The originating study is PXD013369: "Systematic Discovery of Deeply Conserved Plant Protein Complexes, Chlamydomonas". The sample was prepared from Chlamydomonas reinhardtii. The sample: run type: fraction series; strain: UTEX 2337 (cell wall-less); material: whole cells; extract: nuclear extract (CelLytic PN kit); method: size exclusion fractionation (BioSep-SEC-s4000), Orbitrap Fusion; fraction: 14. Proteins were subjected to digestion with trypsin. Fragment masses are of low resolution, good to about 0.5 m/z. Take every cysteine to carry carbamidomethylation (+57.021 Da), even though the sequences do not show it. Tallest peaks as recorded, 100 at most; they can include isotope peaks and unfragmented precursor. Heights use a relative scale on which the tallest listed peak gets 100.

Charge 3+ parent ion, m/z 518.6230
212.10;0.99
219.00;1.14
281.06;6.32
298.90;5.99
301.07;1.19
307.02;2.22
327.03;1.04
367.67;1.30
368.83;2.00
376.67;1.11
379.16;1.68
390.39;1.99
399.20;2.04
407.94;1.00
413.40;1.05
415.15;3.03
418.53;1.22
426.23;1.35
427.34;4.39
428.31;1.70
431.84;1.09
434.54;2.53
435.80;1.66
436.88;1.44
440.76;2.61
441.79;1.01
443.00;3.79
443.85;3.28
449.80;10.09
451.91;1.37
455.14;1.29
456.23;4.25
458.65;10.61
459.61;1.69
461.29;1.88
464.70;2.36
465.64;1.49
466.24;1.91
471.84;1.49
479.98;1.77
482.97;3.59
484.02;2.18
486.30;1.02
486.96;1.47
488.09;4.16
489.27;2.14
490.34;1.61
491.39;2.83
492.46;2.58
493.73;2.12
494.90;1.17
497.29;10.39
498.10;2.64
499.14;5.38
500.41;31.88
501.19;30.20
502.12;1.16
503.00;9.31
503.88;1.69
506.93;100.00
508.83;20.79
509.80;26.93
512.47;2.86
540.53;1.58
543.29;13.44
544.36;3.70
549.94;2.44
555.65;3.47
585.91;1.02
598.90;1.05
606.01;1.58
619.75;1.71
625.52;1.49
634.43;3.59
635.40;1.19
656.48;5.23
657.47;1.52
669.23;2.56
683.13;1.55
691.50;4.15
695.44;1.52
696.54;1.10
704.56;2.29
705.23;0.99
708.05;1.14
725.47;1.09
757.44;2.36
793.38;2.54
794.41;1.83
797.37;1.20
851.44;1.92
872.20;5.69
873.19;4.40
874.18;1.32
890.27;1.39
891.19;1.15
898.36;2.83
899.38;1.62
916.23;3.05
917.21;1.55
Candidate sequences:
- GPNGTLEQTLSPLVK	highly likely
Mods: none; Molecular formula: C68H116N18O23; Monoisotopic mass: 1552.8461 Da; Explained intensity: 15%; Backbone bonds with an ion: 7 of 14; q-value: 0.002; Protein: Large ribosomal subunit protein uL6 alpha-beta domain-containing protein (CHLRE_09g415950v5, A8J503); Residues: 53-67; Order not fixed by the main ion series: G1-T5, L6-E7, P12-V14
Ion assignments: 427.34 -> b5, 428.31 -> b5 isotope, 449.80 -> b9(2+), 456.23 -> y4, 497.29 -> b10-H2O(2+), 543.29 -> y5, 544.36 -> y5 isotope, 549.94 -> b11(2+), 656.48 -> y6, 657.47 -> y6 isotope, 669.23 -> b7, 704.56 -> b14(2+), 757.44 -> y7, 898.36 -> b9, 899.38 -> b9 isotope